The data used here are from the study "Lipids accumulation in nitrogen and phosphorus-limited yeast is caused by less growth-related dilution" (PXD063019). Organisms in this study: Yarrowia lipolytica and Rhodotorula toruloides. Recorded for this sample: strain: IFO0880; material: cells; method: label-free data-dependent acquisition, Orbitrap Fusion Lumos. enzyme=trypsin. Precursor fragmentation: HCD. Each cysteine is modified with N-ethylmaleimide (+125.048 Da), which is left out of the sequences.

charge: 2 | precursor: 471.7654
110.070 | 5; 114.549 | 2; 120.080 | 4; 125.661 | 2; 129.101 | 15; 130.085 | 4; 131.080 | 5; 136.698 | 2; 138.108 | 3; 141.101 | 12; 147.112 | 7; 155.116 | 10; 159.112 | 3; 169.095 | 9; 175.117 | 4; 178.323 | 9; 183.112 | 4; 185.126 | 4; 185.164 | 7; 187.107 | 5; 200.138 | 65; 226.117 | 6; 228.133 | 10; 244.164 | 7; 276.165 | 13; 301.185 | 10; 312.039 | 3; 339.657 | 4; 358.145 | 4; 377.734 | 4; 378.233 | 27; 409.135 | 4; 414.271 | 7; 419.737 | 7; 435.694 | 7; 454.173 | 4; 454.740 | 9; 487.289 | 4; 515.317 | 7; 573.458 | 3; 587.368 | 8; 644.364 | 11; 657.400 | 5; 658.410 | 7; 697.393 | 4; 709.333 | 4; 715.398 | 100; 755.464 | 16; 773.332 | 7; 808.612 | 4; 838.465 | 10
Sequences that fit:
1) NIAETLGPK, 99%
PTMs: none
Formula: C41H71N11O14
Monoisotopic mass: 941.5182 Da
Precursor mass error: -2.1 ppm
Bonds covered: 7 of 8
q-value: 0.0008
Stretches of unproven order: N1-I2
Fragment assignments:
715.398 → y7+
200.138 → a2+
129.101 → y1-H2O+
644.364 → y6+
228.133 → b2+
301.185 → y3+
147.112 → y1+
515.317 → y5+
414.271 → y4+
244.164 → y2+
697.393 → y7-H2O+
130.085 → y1-NH3+
185.126 → internal IA